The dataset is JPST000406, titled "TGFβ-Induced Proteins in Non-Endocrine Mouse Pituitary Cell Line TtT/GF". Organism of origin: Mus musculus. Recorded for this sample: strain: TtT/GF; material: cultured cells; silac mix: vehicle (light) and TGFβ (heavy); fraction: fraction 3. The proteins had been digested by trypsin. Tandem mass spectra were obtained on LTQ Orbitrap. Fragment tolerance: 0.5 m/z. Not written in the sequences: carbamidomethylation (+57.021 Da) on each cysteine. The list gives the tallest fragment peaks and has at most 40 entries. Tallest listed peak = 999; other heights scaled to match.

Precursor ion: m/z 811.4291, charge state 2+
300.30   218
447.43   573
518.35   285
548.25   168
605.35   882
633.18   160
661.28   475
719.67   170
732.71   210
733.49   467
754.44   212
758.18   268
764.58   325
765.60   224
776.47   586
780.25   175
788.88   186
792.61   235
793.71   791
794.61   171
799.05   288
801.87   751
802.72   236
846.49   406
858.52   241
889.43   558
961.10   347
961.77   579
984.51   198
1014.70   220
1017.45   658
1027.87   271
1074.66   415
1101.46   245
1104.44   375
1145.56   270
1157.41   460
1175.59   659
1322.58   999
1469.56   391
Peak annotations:
300.30 y2 +FK(+6.02)
447.43 y3 +F
518.35 y4 +A
605.35 y5 +S
733.49 y6 +Q
846.49 y7 +L
961.77 y8 +D
1074.66 y9 +L
1145.56 y10 +A
719.67 y12^2+ +YE
548.25 b5
661.28 b6 +L
776.47 b7 +D
889.43 b8 +L
1017.45 b9 +Q
1104.44 b10 +S
1175.59 b11 +A
1322.58 b12 +F
1469.56 b13 +F
758.18 b7-H2O
633.18 a6
Matches:
1) ALYEALDLQSAFFK(+6.02)	confident, 99%
Formula: C71[13C]6H114N16O22 | Error: -3.6 ppm | Share of listed intensity explained: 62% | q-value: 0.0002 | Source protein: Farnesyl pyrophosphate synthase (Fdps, Q920E5) | Location: 303-316 | Measured neutral mass: 1620.844 Da